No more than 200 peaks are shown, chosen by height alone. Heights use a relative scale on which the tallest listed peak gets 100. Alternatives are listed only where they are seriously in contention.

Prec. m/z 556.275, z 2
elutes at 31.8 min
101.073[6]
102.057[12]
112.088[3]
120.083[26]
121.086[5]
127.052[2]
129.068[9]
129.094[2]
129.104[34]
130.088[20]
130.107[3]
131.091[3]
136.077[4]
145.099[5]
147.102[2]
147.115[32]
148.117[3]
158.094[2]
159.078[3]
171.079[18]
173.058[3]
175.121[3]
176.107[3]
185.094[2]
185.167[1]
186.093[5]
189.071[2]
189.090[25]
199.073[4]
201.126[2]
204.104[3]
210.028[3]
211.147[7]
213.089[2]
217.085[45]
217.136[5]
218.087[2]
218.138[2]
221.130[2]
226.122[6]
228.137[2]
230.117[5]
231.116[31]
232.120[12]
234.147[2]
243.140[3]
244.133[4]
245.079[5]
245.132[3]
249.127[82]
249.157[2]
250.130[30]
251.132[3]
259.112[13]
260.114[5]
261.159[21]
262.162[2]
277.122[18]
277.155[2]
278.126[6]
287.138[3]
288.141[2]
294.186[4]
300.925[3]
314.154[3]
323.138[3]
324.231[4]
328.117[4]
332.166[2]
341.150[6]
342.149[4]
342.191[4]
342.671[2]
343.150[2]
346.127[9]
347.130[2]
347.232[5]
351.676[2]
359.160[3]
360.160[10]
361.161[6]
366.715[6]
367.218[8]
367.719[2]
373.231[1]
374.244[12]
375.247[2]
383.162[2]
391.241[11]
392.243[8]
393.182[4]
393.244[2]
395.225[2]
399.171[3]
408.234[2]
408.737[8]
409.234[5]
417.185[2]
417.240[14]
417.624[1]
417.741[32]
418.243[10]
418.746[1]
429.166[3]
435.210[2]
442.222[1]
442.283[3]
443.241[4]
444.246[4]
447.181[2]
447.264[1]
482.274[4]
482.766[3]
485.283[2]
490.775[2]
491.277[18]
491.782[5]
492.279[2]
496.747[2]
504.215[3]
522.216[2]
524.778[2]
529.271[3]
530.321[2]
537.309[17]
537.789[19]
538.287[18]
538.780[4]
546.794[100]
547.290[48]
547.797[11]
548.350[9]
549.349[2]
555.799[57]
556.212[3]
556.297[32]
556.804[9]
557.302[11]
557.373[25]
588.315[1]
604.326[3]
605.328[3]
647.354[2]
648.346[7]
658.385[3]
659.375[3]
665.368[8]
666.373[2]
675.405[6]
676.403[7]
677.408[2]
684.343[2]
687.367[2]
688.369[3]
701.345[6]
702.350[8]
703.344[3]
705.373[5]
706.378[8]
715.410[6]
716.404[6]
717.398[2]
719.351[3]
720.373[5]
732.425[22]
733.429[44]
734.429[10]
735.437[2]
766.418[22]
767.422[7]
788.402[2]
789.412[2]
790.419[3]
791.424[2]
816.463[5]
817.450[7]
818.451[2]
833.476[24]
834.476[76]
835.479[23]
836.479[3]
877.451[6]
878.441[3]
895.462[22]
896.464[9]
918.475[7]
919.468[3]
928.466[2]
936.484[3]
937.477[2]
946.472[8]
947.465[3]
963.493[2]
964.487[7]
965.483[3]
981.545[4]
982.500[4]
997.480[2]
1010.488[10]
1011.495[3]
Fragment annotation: 147.115 y1 +K; 261.159 y2 +N; 374.244 y3 +L; 537.309 y4 +Y; 665.368 y5 +Q; 766.418 y6 +T; 895.462 y7 +E; 1010.488 y8 +D; 217.085 b2 +TD; 346.127 b3 +E; 447.181 b4 +T; 129.104 y1-H2O; 130.088 y1-NH3; 244.133 y2-NH3; 648.346 y5-NH3; 877.451 y7-H2O; 878.441 y7-NH3; 496.747 y8-H2O²⁺; 199.073 b2-H2O; 328.117 b3-H2O; 429.166 b4-H2O; 189.090 a2; 341.150 int. ETQ-H2O; 359.160 int. ETQ; 393.182 int. TQY; 101.073 Imm-Q; 102.057 Imm-E; 136.077 Imm-Y; 130.107 y1-H2O 13C; 131.091 y1-NH3 13C; 148.117 y1 13C; 218.087 b2 13C; 262.162 y2 13C; 347.130 b3 13C; 375.247 y3 13C; 666.373 y5 13C; 767.422 y6 13C; 896.464 y7 13C; 1011.495 y8 13C
Peptide call: TDETQYLNK (confidence 0.99)
Mods: none; Molecular formula: C47H74N12O19; Share of listed intensity explained: 23%; Backbone bonds with an ion: 8 of 8; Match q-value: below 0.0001
Probably co-isolated: EFTGQRPFK (2+, m/z 555.30): 277.122 b2; 294.186 y2; 391.241 y3; 675.405 y5; 719.351 b6; 732.425 y6; 833.476 y7

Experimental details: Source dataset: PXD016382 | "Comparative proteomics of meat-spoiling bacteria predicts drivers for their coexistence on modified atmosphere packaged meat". Conditions of this sample: material: bacterial cells; medium: meat simulation medium; time: exponential growth phase. Peptides were generated by digestion with trypsin. The instrument was Q Exactive HF-X, and the fragmentation method was HCD.